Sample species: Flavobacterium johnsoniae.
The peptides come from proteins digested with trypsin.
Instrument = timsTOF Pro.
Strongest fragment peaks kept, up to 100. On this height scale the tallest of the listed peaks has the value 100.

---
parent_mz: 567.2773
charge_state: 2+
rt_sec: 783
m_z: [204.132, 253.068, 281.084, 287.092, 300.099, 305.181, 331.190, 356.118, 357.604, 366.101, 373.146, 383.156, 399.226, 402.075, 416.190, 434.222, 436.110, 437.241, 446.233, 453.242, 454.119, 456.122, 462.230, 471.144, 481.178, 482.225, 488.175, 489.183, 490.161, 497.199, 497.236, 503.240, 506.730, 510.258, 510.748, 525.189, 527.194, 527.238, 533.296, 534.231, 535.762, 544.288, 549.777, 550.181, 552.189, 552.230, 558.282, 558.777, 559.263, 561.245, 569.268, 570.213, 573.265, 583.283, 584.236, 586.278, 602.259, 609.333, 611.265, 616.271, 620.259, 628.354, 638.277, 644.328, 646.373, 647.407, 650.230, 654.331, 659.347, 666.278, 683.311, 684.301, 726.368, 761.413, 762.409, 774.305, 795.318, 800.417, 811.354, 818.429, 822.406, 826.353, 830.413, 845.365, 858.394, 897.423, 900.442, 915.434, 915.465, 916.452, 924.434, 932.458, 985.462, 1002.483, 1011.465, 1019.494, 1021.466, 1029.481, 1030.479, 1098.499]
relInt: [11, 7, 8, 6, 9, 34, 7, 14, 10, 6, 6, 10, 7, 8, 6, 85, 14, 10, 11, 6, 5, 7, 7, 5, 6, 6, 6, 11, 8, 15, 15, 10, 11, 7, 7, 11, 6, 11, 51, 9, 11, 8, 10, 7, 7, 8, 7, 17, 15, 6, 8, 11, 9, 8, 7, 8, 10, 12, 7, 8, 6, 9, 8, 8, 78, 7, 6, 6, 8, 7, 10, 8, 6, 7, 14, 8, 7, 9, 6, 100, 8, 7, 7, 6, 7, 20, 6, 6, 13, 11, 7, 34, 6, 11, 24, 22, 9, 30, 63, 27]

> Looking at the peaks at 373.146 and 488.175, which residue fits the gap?
For a gap of 115.029, the match is aspartate (D), with residue mass 115.027.

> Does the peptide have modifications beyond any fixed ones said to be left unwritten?
None to report.

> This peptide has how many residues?
Its length is 11 residues.

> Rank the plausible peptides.
NSNGDLVETGK
Confidence in the match: confident, 99%
Lower-ranked matches: none in contention

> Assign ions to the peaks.
204.13 y2+, 305.18 y3+, 434.22 y4+, 533.30 y5+, 646.37 y6+, 761.41 y7+, 818.43 y8+, 932.46 y9+, 1019.49 y10+, 510.26 y10++, 373.15 b4+, 488.18 b5+, 628.35 y6-H2O+, 800.42 y8-H2O+, 915.43 y9-NH3+, 1002.48 y10-NH3+, 356.12 b4-NH3+, 471.14 b5-NH3+, 584.24 b6-NH3+, 683.31 b7-NH3+, 811.35 b8-H2O+